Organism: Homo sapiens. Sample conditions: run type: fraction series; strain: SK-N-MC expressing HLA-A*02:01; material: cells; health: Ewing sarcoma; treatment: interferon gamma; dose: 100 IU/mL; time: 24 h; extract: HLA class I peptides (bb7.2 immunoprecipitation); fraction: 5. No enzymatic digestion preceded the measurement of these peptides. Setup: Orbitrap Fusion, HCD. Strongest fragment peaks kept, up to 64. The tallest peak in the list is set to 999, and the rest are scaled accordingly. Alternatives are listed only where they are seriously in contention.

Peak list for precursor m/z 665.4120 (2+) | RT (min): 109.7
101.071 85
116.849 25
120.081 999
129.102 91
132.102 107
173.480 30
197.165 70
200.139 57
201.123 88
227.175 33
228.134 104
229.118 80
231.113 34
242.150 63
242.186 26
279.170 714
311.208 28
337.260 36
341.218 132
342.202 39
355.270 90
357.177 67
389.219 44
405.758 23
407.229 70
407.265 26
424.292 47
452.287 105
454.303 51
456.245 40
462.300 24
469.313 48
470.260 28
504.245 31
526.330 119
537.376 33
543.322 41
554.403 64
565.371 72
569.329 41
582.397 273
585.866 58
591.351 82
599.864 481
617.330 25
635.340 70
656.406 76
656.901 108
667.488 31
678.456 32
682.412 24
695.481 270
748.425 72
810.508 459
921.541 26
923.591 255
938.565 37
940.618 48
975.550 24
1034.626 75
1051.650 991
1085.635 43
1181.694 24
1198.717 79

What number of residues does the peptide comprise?
11 residues in total.

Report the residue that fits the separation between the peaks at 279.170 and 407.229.
The separation is 128.059, consistent with glutamine (Q) at residue mass 128.059.

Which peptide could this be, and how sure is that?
{"KLLNIIDLQFL": "confident, 99%"}

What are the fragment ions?
  132.102 y1+
  279.170 y2+
  407.229 y3+
  635.340 y5+
  748.425 y6+
  975.550 y8+
  242.186 b2+
  355.270 b3+
  469.313 b4+
  582.397 b5+
  695.481 b6+
  810.508 b7+
  405.758 b7++
  923.591 b8+
  462.300 b8++
  1051.650 b9+
  526.330 b9++
  1198.717 b10+
  599.864 b10++
  389.219 y3-H2O+
  617.330 y5-H2O+
  337.260 b3-H2O+
  452.287 b4-NH3+
  565.371 b5-NH3+
  678.456 b6-NH3+
  1034.626 b9-NH3+
  1181.694 b10-NH3+
  591.351 b10-NH3++
  554.403 a5+
  667.488 a6+
  656.406 prec-H2O++
  656.901 prec-NH3++
  200.139 int(LN-CO)
  201.123 int(ID-CO)
  227.175 int(LL)
  228.134 int(LN)
  229.118 int(ID)
  242.150 int(LQ)
  341.218 int(LLN)
  342.202 int(IID)
  357.177 int(DLQ)
  454.303 int(LLNI)
  456.245 int(NIID)
  470.260 int(IDLQ)
  504.245 int(DLQF)
  101.071 immonium Q
  120.081 immonium F

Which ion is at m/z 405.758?
Assignment for m/z 405.758: b7++, i.e. the first 7 residues (KLLNIID), charge 2+.